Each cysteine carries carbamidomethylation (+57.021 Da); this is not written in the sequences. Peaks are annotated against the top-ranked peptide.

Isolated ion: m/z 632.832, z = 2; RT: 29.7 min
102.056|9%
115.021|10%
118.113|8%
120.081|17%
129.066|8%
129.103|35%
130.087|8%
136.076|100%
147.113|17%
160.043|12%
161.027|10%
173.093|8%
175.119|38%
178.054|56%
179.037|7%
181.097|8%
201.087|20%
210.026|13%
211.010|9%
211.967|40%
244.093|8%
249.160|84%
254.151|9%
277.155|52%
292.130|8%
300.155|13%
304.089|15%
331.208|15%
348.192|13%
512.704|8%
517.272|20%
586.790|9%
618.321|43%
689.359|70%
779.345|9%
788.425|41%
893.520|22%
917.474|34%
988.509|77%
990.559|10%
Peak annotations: 175.119 -> y1, 331.208 -> y2, 517.272 -> y4, 618.321 -> y5, 689.359 -> y6, 788.425 -> y7, 917.474 -> y8, 988.509 -> y9, 277.155 -> b2, 348.192 -> b3, 249.160 -> a2, 173.093 -> internal AT, 201.087 -> internal AE, 300.155 -> internal AEV, 102.056 -> immonium E, 136.076 -> immonium Y
First choice: YLAEVATGEK[+27.9949]R (0.90)
Molecular formula: C55H89N15O19
Theoretical neutral mass: 1263.6459 Da
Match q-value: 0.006
Source protein: 14-3-3 protein gamma (YWHAG, P61981)
Protein positions: 133-143
Species: Homo sapiens
Precursor neutral mass: 1263.649 Da
Residues the ladder does not order: Y1-L2, G8-E9

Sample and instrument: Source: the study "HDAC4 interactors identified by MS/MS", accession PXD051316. Material from Homo sapiens was analysed. Experimental condition: strain: SK-LMS-1; material: cell lysate; genotype: HDAC4-GFP expression; treatment: HDAC4-GFP pull-down (GFP-Trap beads); extract: immunoprecipitate, in-gel trypsin digest; method: nano LC-MS/MS, Top20 data-dependent acquisition. Protein cleavage by trypsin. Fragmentation | HCD.